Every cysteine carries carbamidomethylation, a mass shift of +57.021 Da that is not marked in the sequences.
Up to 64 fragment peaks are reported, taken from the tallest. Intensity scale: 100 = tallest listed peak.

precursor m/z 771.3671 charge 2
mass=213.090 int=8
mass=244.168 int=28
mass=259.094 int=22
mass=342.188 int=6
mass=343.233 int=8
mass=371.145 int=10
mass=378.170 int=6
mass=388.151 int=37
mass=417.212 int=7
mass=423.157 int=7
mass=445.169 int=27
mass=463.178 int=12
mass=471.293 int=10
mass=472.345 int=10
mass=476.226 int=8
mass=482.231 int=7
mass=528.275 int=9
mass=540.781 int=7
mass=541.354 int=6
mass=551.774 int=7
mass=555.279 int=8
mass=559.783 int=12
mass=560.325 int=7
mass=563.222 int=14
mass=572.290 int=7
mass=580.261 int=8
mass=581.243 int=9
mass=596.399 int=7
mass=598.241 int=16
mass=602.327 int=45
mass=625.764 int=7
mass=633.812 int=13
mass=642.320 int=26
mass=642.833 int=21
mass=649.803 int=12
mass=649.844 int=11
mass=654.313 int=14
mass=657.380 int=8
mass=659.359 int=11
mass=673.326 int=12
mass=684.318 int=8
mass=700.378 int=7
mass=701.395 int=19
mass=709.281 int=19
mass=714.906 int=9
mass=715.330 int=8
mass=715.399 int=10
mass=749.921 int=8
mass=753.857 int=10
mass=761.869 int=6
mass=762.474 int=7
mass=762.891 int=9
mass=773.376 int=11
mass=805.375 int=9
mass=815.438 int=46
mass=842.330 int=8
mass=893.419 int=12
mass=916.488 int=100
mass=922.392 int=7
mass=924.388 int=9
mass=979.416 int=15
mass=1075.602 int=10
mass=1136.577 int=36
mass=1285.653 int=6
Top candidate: EEFGYTNVMQVPK (confidence 99%)
Formula: C69H104N16O22S | Monoisotopic mass: 1540.7232 Da | Error: -2.3 ppm | Intensity explained: 53% | Cleavages seen: 10 of 12 | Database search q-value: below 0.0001 | Protein: Large ribosomal subunit protein uL5 (rplE, A0A1G5J8I3) | Neutral mass: 1540.720 Da | Order not shown by the fragments: P12-K13
Peak annotations:
- y2, 244.168
- b2, 259.094
- y3, 343.233
- a3, 378.170
- b3-18, 388.151
- b4-18, 445.169
- b4, 463.178
- y4, 471.293
- y10-18(2+), 559.783
- y5, 602.327
- y11-17(2+), 633.812
- y11(2+), 642.320
- y6, 701.395
- b6-18, 709.281
- y7, 815.438
- y8, 916.488
- b8-18, 922.392
- y10, 1136.577

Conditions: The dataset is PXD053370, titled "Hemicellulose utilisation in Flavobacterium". The sample comes from Flavobacterium sp. F52. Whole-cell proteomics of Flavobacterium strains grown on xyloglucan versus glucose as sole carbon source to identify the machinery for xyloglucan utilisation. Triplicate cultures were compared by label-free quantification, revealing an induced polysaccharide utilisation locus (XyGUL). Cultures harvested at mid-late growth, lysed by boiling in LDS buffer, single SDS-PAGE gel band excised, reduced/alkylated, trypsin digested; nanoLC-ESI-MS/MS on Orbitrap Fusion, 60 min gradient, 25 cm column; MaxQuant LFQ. Recorded for this sample: material: whole cells; medium: minimal A medium with glucose. Proteins were proteolysed with trypsin. The experiment used Orbitrap Fusion as its mass spectrometer.